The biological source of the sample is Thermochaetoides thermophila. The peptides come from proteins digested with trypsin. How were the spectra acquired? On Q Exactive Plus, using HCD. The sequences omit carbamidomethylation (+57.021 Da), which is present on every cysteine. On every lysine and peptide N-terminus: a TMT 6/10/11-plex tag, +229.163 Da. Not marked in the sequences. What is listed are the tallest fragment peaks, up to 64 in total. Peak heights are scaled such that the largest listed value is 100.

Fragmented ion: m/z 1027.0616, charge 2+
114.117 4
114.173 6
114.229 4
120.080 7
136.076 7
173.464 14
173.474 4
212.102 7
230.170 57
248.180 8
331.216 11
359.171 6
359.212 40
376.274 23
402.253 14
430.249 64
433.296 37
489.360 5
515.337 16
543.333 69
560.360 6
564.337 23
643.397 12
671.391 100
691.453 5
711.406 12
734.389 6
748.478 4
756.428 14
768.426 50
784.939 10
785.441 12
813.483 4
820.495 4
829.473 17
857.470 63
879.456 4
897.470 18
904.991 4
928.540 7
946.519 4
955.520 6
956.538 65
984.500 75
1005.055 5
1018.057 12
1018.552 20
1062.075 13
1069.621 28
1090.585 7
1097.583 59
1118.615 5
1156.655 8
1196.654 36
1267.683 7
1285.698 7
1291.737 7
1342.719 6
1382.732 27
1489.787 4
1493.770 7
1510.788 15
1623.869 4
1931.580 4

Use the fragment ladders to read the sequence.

Neutral precursor mass: 2052.109 Da, from m/z 1027.0616 at charge 2+.

y ladder as read from the C-terminus, with water plus a proton (19.018) as the base:
y1 376.274: +357.256 = K(+229.16)
y2 433.296: +57.022 = G
y3 564.337: +131.041 = M
y4 711.406: +147.069 = F
y5 768.426: +57.020 = G
y6 897.470: +129.044 = E
y7 984.500: +87.030 = S
y8 1097.583: +113.083 = L/I
y9 1196.654: +99.071 = V
y10 1382.732: +186.078 = W
y11 1510.788: +128.056 = Q
y12 1623.869: +113.081 = L/I
What is left from the last y ion to MH+: 429.25 = a gap that fits A + E, after taking off the terminal +229.16 (order open)

Start at 1.007 (a proton) and follow the b series from the N-terminus:
b1 359.212: +358.205 = E with the terminal +229.16
b2 430.249: +71.037 = A
b3 543.333: +113.084 = L/I
b4 671.391: +128.058 = Q
b5 857.470: +186.079 = W
b6 956.538: +99.068 = V
b7 1069.621: +113.083 = L/I
b8 1156.655: +87.034 = S
b9 1285.698: +129.043 = E
b10 1342.719: +57.021 = G
b11 1489.787: +147.068 = F
Going from the last b ion to the whole peptide (MH+ minus water): 545.32 = an unresolved gap

The matching peptide is EAIQWVISEGFMGK; 2052.112 Da is its calculated mass. Note that the steps do not separate L from I.

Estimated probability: 99%
Labelled peaks:
ion	m/z
b4	671.39
y7	984.50
b3	543.33
b6	956.54
b2	430.25
b5	857.47
y8	1097.58
cleaved tag	230.17
y5	768.43
b1	359.21
y2	433.30
y9	1196.65
b7	1069.62
y10	1382.73
y1	376.27
y3	564.34
precursor-NH3²⁺	1018.55
y6	897.47
a5	829.47
a3	515.34
y11	1510.79
a2	402.25
y4	711.41
a4	643.40
precursor-H2O²⁺	1018.06
a1	331.22
b8	1156.66
y11-NH3	1493.77
b9	1285.70
a6	928.54
immonium F	120.08
b9-H2O	1267.68
b10	1342.72
y6-H2O	879.46
b11	1489.79
y12	1623.87